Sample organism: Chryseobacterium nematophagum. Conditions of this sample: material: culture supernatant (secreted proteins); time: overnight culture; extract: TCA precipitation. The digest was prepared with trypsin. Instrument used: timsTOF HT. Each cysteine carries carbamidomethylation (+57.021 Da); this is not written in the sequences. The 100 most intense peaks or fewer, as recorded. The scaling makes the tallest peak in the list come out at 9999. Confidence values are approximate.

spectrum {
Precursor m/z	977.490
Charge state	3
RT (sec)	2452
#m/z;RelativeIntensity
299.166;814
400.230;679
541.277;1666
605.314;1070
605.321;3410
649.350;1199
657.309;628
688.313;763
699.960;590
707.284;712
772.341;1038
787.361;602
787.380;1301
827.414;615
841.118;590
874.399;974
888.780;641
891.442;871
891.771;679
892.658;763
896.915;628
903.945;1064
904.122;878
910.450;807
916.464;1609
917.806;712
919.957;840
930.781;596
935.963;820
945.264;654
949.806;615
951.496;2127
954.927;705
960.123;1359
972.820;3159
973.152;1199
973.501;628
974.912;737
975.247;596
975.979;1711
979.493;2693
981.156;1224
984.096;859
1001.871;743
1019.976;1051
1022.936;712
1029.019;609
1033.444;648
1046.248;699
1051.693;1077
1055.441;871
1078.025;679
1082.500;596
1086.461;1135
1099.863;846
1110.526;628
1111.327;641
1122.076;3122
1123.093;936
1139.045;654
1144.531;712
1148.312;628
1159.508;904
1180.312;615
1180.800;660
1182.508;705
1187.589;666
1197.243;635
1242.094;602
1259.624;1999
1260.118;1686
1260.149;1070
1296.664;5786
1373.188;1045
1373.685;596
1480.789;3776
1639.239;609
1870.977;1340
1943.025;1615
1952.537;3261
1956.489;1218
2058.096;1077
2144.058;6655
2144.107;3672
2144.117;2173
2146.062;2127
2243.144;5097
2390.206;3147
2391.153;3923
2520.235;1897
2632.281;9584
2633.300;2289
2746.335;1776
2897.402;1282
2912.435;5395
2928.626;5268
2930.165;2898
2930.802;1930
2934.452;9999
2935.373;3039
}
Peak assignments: {"605.321": "y11(2+)", "1296.664": "y12 +S", "1480.789": "y14 +AL", "1870.977": "y17 +YNI", "1029.019": "y19(2+) +DA", "2144.058": "y20 +S", "2243.144": "y21 +V", "1122.076": "y21(2+)", "2390.206": "y22 +M(+15.99)", "1259.624": "y23(2+) +Q", "2632.281": "y24 +N", "1373.188": "y25(2+) +I", "541.277": "b5", "688.313": "b6 +M(+15.99)", "787.380": "b7 +V", "874.399": "b8 +S", "1144.531": "b21-17(2+)", "1260.118": "y23(2+) iso1", "1373.685": "y25(2+) iso1", "2633.300": "y24 iso1"}
Top candidate: GQINQM(+15.99)VSDAYNIALSPSNERPPVTGR
Confidence in the match: 0.90
Runners-up: none in contention
Calculated mass: 2929.4352 Da
Matched intensity: 34%
Bond coverage: 11 of 26
Protein: CHRD domain-containing protein (D1632_07480, A0A3M7L9P7)
Protein positions: 150-176
Taxon: Chryseobacterium nematophagum
Measured neutral mass: 2929.448 Da
Residues whose order the peaks leave open: G1-Q2, D9-A10, Y11-I13, A14-L15, P17-R27